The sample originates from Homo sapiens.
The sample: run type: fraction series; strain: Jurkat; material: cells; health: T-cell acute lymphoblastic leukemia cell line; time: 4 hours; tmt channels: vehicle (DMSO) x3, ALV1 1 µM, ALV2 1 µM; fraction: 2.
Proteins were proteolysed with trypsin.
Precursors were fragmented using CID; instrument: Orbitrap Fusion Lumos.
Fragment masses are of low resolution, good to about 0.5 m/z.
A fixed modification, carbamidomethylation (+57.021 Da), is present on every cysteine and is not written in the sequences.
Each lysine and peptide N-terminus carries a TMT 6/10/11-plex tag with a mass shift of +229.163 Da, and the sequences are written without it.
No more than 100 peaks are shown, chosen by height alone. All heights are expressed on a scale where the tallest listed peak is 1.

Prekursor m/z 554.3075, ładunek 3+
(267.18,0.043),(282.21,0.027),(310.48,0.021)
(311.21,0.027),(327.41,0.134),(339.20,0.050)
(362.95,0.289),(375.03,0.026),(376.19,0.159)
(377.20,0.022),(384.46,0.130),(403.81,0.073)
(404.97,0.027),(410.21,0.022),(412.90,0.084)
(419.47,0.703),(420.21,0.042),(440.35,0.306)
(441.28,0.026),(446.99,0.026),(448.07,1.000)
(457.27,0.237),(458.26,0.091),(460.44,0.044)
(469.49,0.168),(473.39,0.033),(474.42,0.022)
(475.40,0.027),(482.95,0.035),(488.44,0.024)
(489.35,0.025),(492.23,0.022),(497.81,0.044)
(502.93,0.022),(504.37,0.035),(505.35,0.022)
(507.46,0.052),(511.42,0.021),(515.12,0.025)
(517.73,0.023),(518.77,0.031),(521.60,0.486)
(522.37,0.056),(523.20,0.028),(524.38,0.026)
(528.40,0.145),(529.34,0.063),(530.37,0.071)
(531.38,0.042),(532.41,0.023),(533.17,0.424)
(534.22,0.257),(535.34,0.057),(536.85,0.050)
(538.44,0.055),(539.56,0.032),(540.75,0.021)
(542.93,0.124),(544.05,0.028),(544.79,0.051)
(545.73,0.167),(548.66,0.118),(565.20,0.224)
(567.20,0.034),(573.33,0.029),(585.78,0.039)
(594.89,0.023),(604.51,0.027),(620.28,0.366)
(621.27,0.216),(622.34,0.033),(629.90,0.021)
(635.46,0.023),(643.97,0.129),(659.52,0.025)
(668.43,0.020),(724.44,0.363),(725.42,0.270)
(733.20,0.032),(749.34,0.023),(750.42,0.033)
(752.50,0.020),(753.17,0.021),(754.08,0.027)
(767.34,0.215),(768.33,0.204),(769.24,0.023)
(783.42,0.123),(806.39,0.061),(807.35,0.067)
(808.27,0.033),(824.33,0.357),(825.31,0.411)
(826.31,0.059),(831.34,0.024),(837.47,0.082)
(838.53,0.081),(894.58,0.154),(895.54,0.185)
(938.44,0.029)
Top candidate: AVGVPALGFSPM[+15.9949]NR, probability 0.99
PTMs: oxidation on M12 | Calculated monoisotopic mass: 1659.8970 Da | Explained intensity: 50% | Bonds covered: 6 of 13 | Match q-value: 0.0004 | Source protein: Aminoacylase-1 (ACY1, Q03154) | Position in protein: 354-367 | Precursor neutral mass: 1659.901 Da
Assignments: 533.17 [y4] | 620.28 [y5] | 767.34 [y6] | 384.46 [y6^2] | 824.33 [y7] | 412.90 [y7^2] | 469.49 [y8^2] | 457.27 [b3] | 724.44 [b6] | 837.47 [b7] | 419.47 [b7^2] | 894.58 [b8] | 448.07 [b8^2] | 521.60 [b9^2] | 565.20 [b10^2] | 749.34 [y6-18] | 528.40 [a4] | 548.66 [precursor-18^3] | 458.26 [b3 iso1]